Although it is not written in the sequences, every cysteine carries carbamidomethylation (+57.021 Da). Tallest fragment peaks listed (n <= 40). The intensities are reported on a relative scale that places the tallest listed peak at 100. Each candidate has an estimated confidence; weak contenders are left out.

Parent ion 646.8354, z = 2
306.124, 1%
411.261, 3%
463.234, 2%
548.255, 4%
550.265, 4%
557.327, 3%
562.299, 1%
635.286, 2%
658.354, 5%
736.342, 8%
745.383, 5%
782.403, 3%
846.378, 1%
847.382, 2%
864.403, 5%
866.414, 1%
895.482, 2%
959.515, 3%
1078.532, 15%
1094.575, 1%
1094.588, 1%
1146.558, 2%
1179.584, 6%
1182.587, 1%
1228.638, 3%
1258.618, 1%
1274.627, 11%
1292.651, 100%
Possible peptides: {"ITK[+86.0368]QWSGCVK": 0.90}
PTMs: hydroxyisobutyrylation on K3
Theoretical neutral mass: 1291.6595 Da
Precursor mass error: -2.5 ppm
Share of listed intensity explained: 26%
Precursor neutral mass: 1291.656 Da
Residues whose order the peaks leave open: G7-V9
Marked peaks: b3-18 (411.261); y4 (463.234); y5 (550.265); b4 (557.327); y6 (736.342); y7-17 (847.382); y7 (864.403); y8 (1078.532); b9 (1146.558); y9 (1179.584)

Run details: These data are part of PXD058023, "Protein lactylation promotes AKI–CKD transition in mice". The specimen is from Mus musculus. Sample conditions: material: kidney. The protein sample was treated with trypsin for digestion. Source instrument: timsTOF Pro. Fragment peaks have been charge-reduced to 1+ wherever their charge could be determined.